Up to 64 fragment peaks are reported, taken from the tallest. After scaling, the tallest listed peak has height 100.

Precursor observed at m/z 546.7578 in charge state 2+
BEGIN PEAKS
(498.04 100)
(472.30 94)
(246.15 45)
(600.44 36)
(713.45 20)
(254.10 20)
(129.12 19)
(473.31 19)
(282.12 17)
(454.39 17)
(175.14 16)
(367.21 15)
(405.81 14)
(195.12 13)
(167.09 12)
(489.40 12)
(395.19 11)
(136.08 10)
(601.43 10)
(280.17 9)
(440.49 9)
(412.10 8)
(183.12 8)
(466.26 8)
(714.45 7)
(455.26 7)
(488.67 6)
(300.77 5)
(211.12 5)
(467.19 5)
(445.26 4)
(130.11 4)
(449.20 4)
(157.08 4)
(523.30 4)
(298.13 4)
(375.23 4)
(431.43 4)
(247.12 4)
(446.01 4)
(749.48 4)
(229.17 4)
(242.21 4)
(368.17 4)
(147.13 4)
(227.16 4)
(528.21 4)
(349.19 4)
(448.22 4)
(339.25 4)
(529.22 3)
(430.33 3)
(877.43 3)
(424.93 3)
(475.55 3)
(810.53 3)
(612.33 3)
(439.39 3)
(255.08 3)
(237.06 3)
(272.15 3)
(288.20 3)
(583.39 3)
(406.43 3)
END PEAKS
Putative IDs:
1. DS[Phospho]PLKPEAR: 99%
Precursor error: -0.2 ppm | Explained intensity: 62% | Protein: Protein prune homolog 2 (Prune2, Q52KR3) | Position in protein: 2539-2547 | Taxon: Mus musculus | Neutral mass: 1091.501 Da
Ion assignments:
BEGIN PEAKS
(498.04 100) (precursor-H3PO4(2+))
(472.30 94) (y4)
(246.15 45) (y2)
(600.44 36) (y5)
(713.45 20) (y6)
(254.10 20) (none)
(129.12 19) (none)
(473.31 19) (y4 iso1)
(282.12 17) (b3-H3PO4)
(454.39 17) (none)
(175.14 16) (y1)
(367.21 15) (none)
(405.81 14) (y7(2+))
(195.12 13) (none)
(167.09 12) (none)
(489.40 12) (y8(2+))
(395.19 11) (b4-H3PO4)
(136.08 10) (none)
(601.43 10) (y5 iso1)
(280.17 9) (none)
(440.49 9) (y8-H3PO4(2+))
(412.10 8) (none)
(183.12 8) (none)
(466.26 8) (none)
(714.45 7) (y6 iso1)
(455.26 7) (none)
(488.67 6) (none)
(300.77 5) (none)
(211.12 5) (none)
(467.19 5) (none)
(445.26 4) (none)
(130.11 4) (none)
(449.20 4) (none)
(157.08 4) (y1-H2O)
(523.30 4) (b5-H3PO4)
(298.13 4) (none)
(375.23 4) (y3)
(431.43 4) (none)
(247.12 4) (none)
(446.01 4) (none)
(749.48 4) (b7-H3PO4)
(229.17 4) (y2-NH3)
(242.21 4) (none)
(368.17 4) (none)
(147.13 4) (none)
(227.16 4) (none)
(528.21 4) (none)
(349.19 4) (none)
(448.22 4) (none)
(339.25 4) (none)
(529.22 3) (none)
(430.33 3) (none)
(877.43 3) (none)
(424.93 3) (none)
(475.55 3) (none)
(810.53 3) (y7)
(612.33 3) (none)
(439.39 3) (none)
(255.08 3) (none)
(237.06 3) (none)
(272.15 3) (none)
(288.20 3) (none)
(583.39 3) (y5-NH3)
(406.43 3) (none)
END PEAKS

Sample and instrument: Sample organism: Mus musculus. Measurements were performed with Orbitrap Fusion Lumos as the instrument. Fragment tolerance: 0.5 m/z.